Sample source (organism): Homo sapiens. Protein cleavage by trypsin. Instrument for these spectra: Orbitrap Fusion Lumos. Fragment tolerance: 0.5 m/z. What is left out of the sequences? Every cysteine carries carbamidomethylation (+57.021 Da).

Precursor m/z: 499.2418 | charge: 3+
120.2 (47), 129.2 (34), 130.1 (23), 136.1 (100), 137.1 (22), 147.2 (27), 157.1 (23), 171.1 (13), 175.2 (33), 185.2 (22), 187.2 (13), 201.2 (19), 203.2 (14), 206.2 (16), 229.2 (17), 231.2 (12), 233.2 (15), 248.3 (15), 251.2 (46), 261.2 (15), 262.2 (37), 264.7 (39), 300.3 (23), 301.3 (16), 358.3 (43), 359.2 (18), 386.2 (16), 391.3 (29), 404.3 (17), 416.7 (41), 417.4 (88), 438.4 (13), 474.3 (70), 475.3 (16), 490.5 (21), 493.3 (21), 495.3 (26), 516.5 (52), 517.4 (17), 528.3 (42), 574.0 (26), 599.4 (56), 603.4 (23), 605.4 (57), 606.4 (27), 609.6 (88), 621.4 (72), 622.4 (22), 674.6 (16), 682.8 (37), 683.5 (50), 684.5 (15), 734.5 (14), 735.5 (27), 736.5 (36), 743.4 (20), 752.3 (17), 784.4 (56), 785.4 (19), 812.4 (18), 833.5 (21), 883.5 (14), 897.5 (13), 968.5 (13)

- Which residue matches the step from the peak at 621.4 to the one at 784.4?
  The spacing of 163.0 matches tyrosine (Y), whose residue mass is 163.1.

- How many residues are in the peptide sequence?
  It contains 12 residues.

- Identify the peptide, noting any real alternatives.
  RMFADYLAHESR
Conf.: 0.99

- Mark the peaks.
  136.1  Imm-Y
621.4  b5
784.4  b6
599.4  y5
120.2  Imm-F
528.3  y4
264.7  y4^2
262.2  y2
129.2  a1
175.2  y1
391.3  y3
300.3  y5^2
603.4  b5-H2O
157.1  y1-H2O
622.4  b5 iso1
493.3  precursor-H2O^3
785.4  b6 iso1
897.5  b7
438.4  y7^2
968.5  b8

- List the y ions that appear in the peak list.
  y1, y2, y3, y4, y5 and y7.

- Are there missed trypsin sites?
  Cleavage did not occur after R1; the total is 1.